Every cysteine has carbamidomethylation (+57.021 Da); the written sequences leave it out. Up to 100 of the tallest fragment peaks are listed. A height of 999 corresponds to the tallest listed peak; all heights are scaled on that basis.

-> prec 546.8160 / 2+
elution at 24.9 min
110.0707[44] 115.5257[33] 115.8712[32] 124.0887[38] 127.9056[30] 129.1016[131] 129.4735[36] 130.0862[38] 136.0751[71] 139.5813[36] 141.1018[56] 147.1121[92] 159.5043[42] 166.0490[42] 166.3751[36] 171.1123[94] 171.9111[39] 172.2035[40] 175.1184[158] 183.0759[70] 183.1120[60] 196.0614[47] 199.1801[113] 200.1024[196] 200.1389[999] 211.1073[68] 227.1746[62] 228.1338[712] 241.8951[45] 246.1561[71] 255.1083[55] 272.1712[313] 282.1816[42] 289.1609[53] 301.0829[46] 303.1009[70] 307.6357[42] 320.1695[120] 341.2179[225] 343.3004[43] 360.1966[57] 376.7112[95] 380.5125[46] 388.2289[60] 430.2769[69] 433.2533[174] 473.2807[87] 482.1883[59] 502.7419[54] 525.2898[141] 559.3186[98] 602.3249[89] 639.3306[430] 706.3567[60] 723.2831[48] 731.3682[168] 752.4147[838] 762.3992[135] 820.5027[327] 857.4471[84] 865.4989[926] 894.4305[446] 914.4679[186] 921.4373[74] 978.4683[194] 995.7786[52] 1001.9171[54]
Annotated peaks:
y1 +R	175.12
y2 +N	289.16
y3 +V	388.23
y4 +H	525.29
y5 +N	639.33
y5^2	320.17
y6 +I	752.41
y6^2	376.71
y7 +I	865.50
y7^2	433.25
b2 +NI	228.13
b3 +I	341.22
b2-17	211.11
a2	200.14
int(II-28)	199.18
int(II)	227.17
imm H	110.07
Ranked matches:
  NIIINHVNR - 0.99
Modified residues: none
Mass error: -2.3 ppm
Cleavages seen: 7 of 8
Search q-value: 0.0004
From protein: ECF subfamily RNA polymerase sigma-24 subunit (Fjoh_0147, A5FNM9)
Looks chimeric with: AQYEEIANR (2+, m/z 547.27): b2 200.10, y3 360.20, y4 473.28, y5 602.32, y6 731.37, y7 894.43

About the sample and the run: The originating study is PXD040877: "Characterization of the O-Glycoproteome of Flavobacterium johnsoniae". The sample originates from Flavobacterium johnsoniae UW101. Sample details: strain: UW101; extract: SDS-PAGE gel bands, trypsin digest. The peptides result from digestion with trypsin. Analysis was carried out on Orbitrap Fusion Lumos.